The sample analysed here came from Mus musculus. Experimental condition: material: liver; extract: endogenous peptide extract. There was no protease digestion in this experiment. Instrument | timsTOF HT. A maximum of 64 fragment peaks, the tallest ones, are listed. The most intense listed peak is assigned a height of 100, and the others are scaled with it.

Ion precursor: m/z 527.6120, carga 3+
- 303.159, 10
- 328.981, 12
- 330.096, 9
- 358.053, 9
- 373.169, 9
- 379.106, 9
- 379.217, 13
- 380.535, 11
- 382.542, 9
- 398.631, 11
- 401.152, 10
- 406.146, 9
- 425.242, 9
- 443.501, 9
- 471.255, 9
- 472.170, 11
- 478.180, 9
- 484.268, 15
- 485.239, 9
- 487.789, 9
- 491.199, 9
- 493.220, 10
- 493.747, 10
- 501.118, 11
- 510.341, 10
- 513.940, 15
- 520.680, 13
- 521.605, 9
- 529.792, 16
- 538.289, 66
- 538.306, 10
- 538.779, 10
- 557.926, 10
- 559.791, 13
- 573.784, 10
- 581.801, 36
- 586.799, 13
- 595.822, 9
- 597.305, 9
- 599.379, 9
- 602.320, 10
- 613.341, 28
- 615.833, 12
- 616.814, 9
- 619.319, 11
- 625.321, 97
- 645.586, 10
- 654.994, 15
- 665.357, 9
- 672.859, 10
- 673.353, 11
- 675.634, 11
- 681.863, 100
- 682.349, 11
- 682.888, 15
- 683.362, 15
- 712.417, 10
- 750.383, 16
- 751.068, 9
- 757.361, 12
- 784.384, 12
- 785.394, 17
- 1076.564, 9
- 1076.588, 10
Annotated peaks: 425.242 (y7++), 521.605 (precursor-H2O+++), 538.289 (y9++), 581.801 (y10++), 613.341 (y5), 616.814 (y11-NH3++), 625.321 (y11++), 672.859 (y12-H2O++), 673.353 (y12-NH3++), 681.863 (y12++), 712.417 (y6)
Putative IDs:
#1 AFLSSPEHVNRPIN, probability 99%
Modified residues: none | Error: +2.2 ppm | Explained intensity: 40% | Backbone bonds with an ion: 7 of 13 | Residues whose order the peaks leave open: A1-F2, P6-E7, N10-N14